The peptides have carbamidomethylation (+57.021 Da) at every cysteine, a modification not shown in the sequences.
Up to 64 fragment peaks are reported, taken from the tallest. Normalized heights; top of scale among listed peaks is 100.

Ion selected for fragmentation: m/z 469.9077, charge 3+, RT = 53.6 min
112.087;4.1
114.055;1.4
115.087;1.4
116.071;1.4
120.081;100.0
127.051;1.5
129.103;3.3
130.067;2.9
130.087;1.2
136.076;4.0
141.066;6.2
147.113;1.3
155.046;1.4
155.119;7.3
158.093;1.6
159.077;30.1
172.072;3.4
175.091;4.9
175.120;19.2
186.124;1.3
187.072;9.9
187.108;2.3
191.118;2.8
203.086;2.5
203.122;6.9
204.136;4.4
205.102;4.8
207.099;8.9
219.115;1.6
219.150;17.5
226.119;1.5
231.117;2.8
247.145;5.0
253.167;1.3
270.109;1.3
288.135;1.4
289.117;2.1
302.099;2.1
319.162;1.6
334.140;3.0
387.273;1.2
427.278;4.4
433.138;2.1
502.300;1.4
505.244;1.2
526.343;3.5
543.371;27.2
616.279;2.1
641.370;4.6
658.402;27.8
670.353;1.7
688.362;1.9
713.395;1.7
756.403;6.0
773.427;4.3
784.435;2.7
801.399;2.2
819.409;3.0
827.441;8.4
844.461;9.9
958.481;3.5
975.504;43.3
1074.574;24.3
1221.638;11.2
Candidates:
#1 DAFVMADDVLRR: high
Elemental formula: C60H98N18O19S; Monoisotopic mass: 1406.6976 Da; Mass error: +2.6 ppm; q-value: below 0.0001; Order not fixed by the main ion series: D1-A2, V9-R11
Fragment assignments: imm. R-NH3 (112.087); imm. F (120.081); y(1)-NH3 (158.093); a(2) (159.077); int MA-CO (175.091); y(1) (175.120); b(2) (187.072); int AF-CO (191.118); int MA (203.086); int VM-CO (203.122); int AF (219.115); int FV-CO (219.150); int VM (231.117); int FV (247.145); int ADD (302.099); b(3) (334.140); y(3)-NH3 (427.278); int MADD (433.138); y(4)-NH3 (526.343); y(4) (543.371); y(5)-NH3 (641.370); y(5) (658.402); y(6)-NH3 (756.403); y(6) (773.427); y(7)-NH3 (827.441); y(7) (844.461); y(8)-NH3 (958.481); y(8) (975.504); y(9) (1074.574); y(10) (1221.638)

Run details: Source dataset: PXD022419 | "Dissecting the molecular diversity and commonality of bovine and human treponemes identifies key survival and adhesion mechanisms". Conditions of this sample: material: cell pellet. The proteins underwent trypsin digestion. The data come from Q Exactive.